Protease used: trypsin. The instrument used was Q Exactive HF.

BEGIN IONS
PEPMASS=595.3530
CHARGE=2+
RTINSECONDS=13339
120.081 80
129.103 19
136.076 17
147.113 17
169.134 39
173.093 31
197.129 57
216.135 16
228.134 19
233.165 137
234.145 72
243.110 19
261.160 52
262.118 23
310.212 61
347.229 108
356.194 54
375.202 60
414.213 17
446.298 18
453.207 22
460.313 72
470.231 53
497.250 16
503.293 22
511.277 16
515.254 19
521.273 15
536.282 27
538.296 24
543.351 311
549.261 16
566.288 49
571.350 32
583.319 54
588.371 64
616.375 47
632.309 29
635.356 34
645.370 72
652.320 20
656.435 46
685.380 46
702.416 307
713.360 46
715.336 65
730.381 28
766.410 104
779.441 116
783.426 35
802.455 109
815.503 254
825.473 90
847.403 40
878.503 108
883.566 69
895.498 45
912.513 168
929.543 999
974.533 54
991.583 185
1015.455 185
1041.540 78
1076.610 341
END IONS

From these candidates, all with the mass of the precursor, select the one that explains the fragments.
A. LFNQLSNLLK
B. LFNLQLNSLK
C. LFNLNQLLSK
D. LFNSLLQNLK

Option C.

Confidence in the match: secure, 99%
Ion assignments: 120.081 Imm-F, 129.103 y1-H2O, 147.113 y1, 216.135 y2-H2O, 228.134 internal NL, 233.165 a2, 234.145 y2, 243.110 internal NQ, 261.160 b2, 262.118 internal FN, 347.229 y3, 356.194 internal LNQ, 375.202 b3, 460.313 y4, 571.350 y5-NH3, 588.371 y5, 702.416 y6, 713.360 b6-NH3, 815.503 y7, 912.513 y8-NH3, 929.543 y8, 1076.610 y9